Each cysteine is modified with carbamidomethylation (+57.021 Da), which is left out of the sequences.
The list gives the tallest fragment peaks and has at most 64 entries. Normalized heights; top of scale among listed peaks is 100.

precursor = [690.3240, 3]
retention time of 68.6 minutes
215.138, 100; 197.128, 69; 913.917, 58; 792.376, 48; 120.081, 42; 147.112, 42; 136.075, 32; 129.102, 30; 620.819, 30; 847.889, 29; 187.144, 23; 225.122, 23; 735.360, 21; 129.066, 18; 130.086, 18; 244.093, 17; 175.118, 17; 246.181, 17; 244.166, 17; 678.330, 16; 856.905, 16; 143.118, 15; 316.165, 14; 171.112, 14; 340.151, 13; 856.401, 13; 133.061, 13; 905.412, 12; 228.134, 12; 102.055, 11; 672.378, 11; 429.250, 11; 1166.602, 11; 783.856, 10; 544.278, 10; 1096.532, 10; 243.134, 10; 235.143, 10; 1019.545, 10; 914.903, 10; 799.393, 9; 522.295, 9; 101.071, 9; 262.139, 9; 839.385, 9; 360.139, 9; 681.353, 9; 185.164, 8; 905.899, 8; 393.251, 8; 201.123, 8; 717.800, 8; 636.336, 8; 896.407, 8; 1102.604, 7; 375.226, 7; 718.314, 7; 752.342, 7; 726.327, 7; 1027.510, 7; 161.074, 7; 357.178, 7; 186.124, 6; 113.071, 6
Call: EIDQNNDGRIDYNEFVK, very strong
Molecular formula: C88H133N25O33
Monoisotopic mass: 2067.9498 Da
Share of listed intensity explained: 68%
Bonds covered: 13 of 16
Protein match: non-specific serine/threonine protein kinase (AXG93_725s1170, A0A176WDV6)
Position in protein: 451-467
Order not shown by the fragments: E1-I2, G8-R9, I10-D11
Matched peaks: {"101.071": "Imm-Q", "102.055": "a(1)", "120.081": "Imm-F", "129.102": "y(1)-H2O", "130.086": "y(1)-NH3", "136.075": "Imm-Y", "147.112": "y(1)", "197.128": "y(3)^2", "215.138": "a(2)", "225.122": "b(2)-H2O", "243.134": "b(2)", "244.093": "int DQ", "246.181": "y(2)", "340.151": "b(3)-H2O", "357.178": "int IDQ", "393.251": "y(3)", "522.295": "y(4)", "620.819": "y(10)^2", "636.336": "y(5)", "678.330": "y(11)^2", "735.360": "y(12)^2", "783.856": "y(13)-NH3^2", "792.376": "y(13)^2", "799.393": "y(6)", "847.889": "y(14)-NH3^2", "856.401": "y(14)^2", "856.905": "y(14)^2 iso1", "896.407": "y(7)-H2O", "905.412": "y(15)-NH3^2", "913.917": "y(15)^2", "1027.510": "y(8)"}

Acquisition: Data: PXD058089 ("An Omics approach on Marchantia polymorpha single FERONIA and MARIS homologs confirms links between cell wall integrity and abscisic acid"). The sample was prepared from Marchantia polymorpha. The sample: run type: fraction series; material: thallus with rhizoids; pooled conditions: Tak-1, Tak-2, Mpfer-1, Mpmri-1; extract: strong cation exchange fractionation; fraction: SCX fraction 5. Protein digestion was performed with trypsin. Recorded with HCD fragmentation (instrument: Q Exactive Plus).